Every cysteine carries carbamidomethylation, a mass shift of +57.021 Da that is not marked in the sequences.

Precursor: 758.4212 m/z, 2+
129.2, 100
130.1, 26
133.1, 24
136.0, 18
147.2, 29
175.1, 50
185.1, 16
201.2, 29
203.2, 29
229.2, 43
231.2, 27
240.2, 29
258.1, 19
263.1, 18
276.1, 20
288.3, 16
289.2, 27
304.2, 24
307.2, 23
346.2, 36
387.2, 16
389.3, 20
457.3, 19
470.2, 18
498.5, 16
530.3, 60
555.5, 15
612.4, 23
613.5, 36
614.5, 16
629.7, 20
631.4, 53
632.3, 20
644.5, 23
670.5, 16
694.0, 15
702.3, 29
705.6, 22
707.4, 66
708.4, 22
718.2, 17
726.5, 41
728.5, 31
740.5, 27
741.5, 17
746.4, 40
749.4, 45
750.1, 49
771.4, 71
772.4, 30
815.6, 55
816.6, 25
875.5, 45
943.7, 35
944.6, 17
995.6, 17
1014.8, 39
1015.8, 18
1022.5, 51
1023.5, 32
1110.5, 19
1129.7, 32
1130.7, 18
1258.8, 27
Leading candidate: EKEDAKSDVLILR, high, 99%
Modifications: none
Formula: C65H114N18O23
Monoisotopic mass: 1514.8304 Da
Mass error: -1.7 ppm
Intensity explained: 33%
Bond coverage: 10 of 12
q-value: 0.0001
Precursor neutral mass: 1514.828 Da
Order taken from the database: V9-I11
Fragment ions:
129.2, 100 (unknown)
130.1, 26 (unknown)
133.1, 24 (unknown)
136.0, 18 (unknown)
147.2, 29 (unknown)
175.1, 50 (y1)
185.1, 16 (unknown)
201.2, 29 (unknown)
203.2, 29 (unknown)
229.2, 43 (unknown)
231.2, 27 (unknown)
240.2, 29 (b2-H2O)
258.1, 19 (b2)
263.1, 18 (unknown)
276.1, 20 (unknown)
288.3, 16 (y2)
289.2, 27 (unknown)
304.2, 24 (unknown)
307.2, 23 (unknown)
346.2, 36 (unknown)
387.2, 16 (b3)
389.3, 20 (unknown)
457.3, 19 (unknown)
470.2, 18 (unknown)
498.5, 16 (unknown)
530.3, 60 (unknown)
555.5, 15 (unknown)
612.4, 23 (unknown)
613.5, 36 (y5)
614.5, 16 (y5 iso1)
629.7, 20 (unknown)
631.4, 53 (unknown)
632.3, 20 (unknown)
644.5, 23 (unknown)
670.5, 16 (unknown)
694.0, 15 (y12++)
702.3, 29 (unknown)
705.6, 22 (unknown)
707.4, 66 (unknown)
708.4, 22 (unknown)
718.2, 17 (unknown)
726.5, 41 (unknown)
728.5, 31 (y6)
740.5, 27 (unknown)
741.5, 17 (unknown)
746.4, 40 (unknown)
749.4, 45 (parent-H2O++)
750.1, 49 (unknown)
771.4, 71 (b7-NH3)
772.4, 30 (b7-NH3 iso1)
815.6, 55 (y7)
816.6, 25 (y7 iso1)
875.5, 45 (unknown)
943.7, 35 (y8)
944.6, 17 (y8 iso1)
995.6, 17 (unknown)
1014.8, 39 (y9)
1015.8, 18 (y9 iso1)
1022.5, 51 (unknown)
1023.5, 32 (unknown)
1110.5, 19 (unknown)
1129.7, 32 (y10)
1130.7, 18 (y10 iso1)
1258.8, 27 (y11)

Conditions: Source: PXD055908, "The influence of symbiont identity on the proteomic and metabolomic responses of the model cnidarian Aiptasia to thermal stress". Derived from Exaiptasia diaphana. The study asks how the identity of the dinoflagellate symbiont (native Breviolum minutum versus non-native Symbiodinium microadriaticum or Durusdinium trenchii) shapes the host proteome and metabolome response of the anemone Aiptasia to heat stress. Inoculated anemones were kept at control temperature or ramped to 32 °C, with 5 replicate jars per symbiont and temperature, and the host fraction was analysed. The sample: material: host tissue fraction (symbionts removed). Protease: trypsin. Fragmentation by HCD; spectra measured on Orbitrap Fusion Lumos. Expect fragment mass errors of up to 0.5 m/z.